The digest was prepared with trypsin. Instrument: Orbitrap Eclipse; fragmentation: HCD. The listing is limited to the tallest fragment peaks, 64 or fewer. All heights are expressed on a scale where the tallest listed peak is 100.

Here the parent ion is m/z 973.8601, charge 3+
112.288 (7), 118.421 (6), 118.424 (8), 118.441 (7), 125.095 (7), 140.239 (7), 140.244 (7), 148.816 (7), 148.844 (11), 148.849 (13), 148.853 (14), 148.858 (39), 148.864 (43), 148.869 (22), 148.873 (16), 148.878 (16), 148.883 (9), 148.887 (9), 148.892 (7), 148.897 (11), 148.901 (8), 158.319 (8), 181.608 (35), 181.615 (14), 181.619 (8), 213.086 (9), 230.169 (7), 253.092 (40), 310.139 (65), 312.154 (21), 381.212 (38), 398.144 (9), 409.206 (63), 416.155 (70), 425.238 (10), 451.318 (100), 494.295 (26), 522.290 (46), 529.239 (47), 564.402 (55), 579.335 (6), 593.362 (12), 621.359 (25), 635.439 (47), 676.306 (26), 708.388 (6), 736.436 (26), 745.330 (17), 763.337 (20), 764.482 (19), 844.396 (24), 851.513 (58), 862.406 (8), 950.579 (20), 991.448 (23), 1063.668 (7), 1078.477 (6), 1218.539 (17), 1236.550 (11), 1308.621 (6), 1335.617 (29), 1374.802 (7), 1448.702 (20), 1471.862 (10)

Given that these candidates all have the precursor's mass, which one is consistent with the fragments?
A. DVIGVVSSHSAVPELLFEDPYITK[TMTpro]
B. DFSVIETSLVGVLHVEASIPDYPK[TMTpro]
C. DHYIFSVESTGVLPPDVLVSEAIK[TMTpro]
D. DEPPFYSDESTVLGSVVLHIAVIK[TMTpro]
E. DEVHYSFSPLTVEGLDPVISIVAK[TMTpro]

Best fit: C
Matched b and y fragment ions: 1 for A, 1 for B, 21 for C, 2 for D and 1 for E.

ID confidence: 99%
Peak assignments:
  451.318 y1
  564.402 y2
  635.439 y3
  764.482 y4
  851.513 y5
  950.579 y6
  1063.668 y7
  1374.802 y10
  1471.862 y11
  736.436 y11 2+
  253.092 b2
  416.155 b3
  529.239 b4
  676.306 b5
  763.337 b6
  862.406 b7
  991.448 b8
  1078.477 b9
  1236.550 b11
  1335.617 b12
  1448.702 b13
  398.144 b3-H2O
  745.330 b6-H2O
  844.396 b7-H2O
  1218.539 b11-H2O
  213.086 internal-PD
  310.139 internal-PPD
  312.154 internal-PDV
  409.206 internal-PPDV
  425.238 internal-PDVL
  522.290 internal-PPDVL
  621.359 internal-PPDVLV